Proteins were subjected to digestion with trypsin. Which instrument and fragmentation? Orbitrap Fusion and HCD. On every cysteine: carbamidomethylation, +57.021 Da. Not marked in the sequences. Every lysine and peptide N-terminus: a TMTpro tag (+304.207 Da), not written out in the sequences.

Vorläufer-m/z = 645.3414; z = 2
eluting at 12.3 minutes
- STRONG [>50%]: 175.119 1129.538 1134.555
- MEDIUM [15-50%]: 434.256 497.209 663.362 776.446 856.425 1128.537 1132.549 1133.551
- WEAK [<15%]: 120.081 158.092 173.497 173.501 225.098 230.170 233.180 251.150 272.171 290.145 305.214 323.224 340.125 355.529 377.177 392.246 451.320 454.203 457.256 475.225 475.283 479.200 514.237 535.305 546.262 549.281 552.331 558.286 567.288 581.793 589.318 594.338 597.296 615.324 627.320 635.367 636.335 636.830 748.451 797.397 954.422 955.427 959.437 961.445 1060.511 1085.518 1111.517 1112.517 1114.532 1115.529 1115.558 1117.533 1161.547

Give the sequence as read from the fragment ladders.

The precursor's neutral mass is 1288.668 Da, given m/z 645.3414 and charge 2+.

y-ion series, C-terminus onward, starting at 19.018 (water plus a proton):
y1 175.119: +156.101 = R
y2 290.145: +115.026 = D
y3 377.177: +87.032 = S
y4 514.237: +137.060 = H
y5 627.320: +113.083 = L/I
y7 856.425: +229.105 = possibly Q + T (order not shown)
The last y ion falls 433.25 short of MH+, which corresponds to E with the terminal +304.21

Take a proton (1.007) as the start and read the b series from the N-terminus:
b1 434.256: +433.249 = E with the terminal +304.21
b2 535.305: +101.049 = T
b3 663.362: +128.057 = Q
b4 776.446: +113.084 = L/I
b ion 1115.558: +339.112 = residues left unassigned
Subtract the last b ion from the whole peptide (MH+, less water): 156.11 = R

Spectrum assigned to ETQLHSDR (calc. 1288.670 Da). The masses do not tell L from I, so that choice is not read from the ladders.

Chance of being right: 99%
Fragment annotation:
158.092: y1-NH3
175.119: y1
290.145: y2
305.214: tag ion
340.125: int(HSD)
377.177: y3
434.256: b1
457.256: b5²⁺
497.209: y4-NH3
514.237: y4
535.305: b2
549.281: b7-H2O²⁺
558.286: b7²⁺
627.320: y5
635.367: a3
636.335: parent-H2O²⁺
636.830: parent-NH3²⁺
663.362: b3
748.451: a4
776.446: b4
856.425: y7
1115.558: b7